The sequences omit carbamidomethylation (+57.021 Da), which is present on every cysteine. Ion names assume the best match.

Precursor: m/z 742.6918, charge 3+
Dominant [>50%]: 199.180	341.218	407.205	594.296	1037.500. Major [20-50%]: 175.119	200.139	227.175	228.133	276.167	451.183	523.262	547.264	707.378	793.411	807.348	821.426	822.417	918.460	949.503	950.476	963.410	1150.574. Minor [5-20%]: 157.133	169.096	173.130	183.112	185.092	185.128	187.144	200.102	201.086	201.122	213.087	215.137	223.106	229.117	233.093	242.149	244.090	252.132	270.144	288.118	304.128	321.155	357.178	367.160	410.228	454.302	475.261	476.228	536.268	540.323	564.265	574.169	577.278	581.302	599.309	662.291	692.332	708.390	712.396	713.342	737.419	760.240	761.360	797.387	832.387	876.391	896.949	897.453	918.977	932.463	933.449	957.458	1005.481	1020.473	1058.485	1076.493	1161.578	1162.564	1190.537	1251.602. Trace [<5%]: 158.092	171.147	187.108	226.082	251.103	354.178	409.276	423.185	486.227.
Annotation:
y(1)	175.119
y(4)	523.262
y(5)	594.296
y(6)	707.378
y(7)	821.426
y(8)	950.476
y(9)	1037.500
y(10)	1150.574
b(2)	251.103
b(4)	451.183
b(5)	564.265
b(6)	692.332
b(7)	807.348
b(10)	1076.493
y(1)-NH3	158.092
y(2)-NH3	321.155
y(5)-NH3	577.278
y(8)-H2O	932.463
y(8)-NH3	933.449
y(9)-NH3	1020.473
b(2)-H2O	233.093
b(3)-H2O	304.128
b(10)-H2O	1058.485
a(2)	223.106
a(4)	423.185
a(5)	536.268
internal-PAT-H2O	252.132
internal-PAT	270.144
internal-SAE	288.118
internal-IQD	357.178
Rank 1: YSAEIQDPATLSENIANAYR, probability 99%
Mods: none; Elemental formula: C96H148N26O35; Calculated mass: 2225.0600 Da; Mass error: -2.9 ppm; Share of listed intensity explained: 42%; Bond coverage: 13 of 19; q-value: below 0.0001; Organism: Streptococcus mutans

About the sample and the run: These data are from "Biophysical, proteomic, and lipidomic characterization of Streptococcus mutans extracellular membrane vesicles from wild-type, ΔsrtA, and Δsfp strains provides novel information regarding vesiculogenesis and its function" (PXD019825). The sample was obtained from Streptococcus mutans serotype C. The sample: material: cytoplasmic membrane; medium: Terleckyj defined medium; genotype: srtA deletion. The peptides come from proteins digested with trypsin. Instrument | Q Exactive HF.